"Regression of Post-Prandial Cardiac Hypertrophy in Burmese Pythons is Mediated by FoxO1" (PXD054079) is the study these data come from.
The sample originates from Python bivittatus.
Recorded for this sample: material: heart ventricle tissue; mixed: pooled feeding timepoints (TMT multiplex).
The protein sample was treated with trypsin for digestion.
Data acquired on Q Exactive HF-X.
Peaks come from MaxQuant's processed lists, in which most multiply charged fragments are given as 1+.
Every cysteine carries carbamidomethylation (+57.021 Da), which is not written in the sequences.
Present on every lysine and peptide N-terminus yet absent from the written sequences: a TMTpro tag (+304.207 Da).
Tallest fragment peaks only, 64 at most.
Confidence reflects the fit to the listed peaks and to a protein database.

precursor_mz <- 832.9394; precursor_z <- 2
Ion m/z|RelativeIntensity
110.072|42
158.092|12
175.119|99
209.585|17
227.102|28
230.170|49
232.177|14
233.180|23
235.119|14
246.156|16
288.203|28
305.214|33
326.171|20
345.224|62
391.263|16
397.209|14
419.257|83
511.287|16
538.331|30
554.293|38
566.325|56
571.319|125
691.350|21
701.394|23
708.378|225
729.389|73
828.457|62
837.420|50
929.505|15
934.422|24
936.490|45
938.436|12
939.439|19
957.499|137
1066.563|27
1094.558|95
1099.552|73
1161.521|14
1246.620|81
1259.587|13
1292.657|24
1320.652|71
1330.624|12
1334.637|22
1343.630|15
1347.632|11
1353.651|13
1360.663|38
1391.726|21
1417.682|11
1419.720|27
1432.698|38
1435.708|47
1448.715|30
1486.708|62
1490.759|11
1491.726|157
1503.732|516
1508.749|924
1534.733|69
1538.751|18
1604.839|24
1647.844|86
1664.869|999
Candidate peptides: {"NFYVEHPEVAR": "99%"}
Mods: only the fixed ones | Elemental formula: C70[13C]7H114N18[15N]2O21 | Precursor error: -0.0 ppm | Matched intensity: 54% | Bonds covered: 9 of 10 | Source protein: RNA helicase (DDX17, A0A9F2RA82) | Protein's organism: Python bivittatus
Fragment matches:
- 110.072: Imm-H
- 158.092: y1-NH3
- 175.119: y1
- 246.156: y2
- 305.214: intact tag
- 326.171: internal PEV
- 345.224: y3
- 391.263: a1
- 397.209: internal PEVA
- 419.257: b1
- 538.331: a2
- 554.293: y5-NH3
- 566.325: b2
- 571.319: y5
- 691.350: y6-NH3
- 701.394: a3
- 708.378: y6
- 729.389: b3
- 828.457: b4
- 837.420: y7
- 929.505: a5
- 936.490: y8
- 957.499: b5
- 1066.563: a6
- 1094.558: b6
- 1099.552: y9
- 1246.620: y10
- 1292.657: a8
- 1320.652: b8
- 1391.726: a9
- 1419.720: b9
- 1490.759: b10
- 1664.869: prec